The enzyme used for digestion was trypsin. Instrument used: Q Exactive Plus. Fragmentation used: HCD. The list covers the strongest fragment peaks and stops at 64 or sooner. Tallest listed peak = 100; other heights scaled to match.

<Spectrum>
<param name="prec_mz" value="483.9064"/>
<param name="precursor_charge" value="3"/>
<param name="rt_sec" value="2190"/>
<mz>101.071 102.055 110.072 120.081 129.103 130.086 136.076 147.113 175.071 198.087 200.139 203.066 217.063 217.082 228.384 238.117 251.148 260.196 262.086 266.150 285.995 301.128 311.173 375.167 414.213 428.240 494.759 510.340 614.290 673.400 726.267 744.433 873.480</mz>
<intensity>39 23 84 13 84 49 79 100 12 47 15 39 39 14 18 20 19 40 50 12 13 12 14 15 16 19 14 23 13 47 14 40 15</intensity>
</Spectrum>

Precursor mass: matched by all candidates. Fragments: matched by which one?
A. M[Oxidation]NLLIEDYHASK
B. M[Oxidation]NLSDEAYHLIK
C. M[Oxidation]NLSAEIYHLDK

Candidate B. Match counts for b and y ions: 3 for A, 9 for B and 4 for C.

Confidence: 0.99
Fragment ions: y1 147.113; y2 260.196; y4 510.340; y5 673.400; y6 744.433; y7 873.480; y8^2+ 494.759; b2 262.086; b3 375.167; y1-18 129.103; y1-17 130.086; y7-18^2+ 428.240; b2-64 198.087; b3-64 311.173; int. SD-28 175.071; int. SD 203.066; int. HL 251.148; int. YH 301.128; int. YHL 414.213; immonium E 102.055; immonium H 110.072; immonium Y 136.076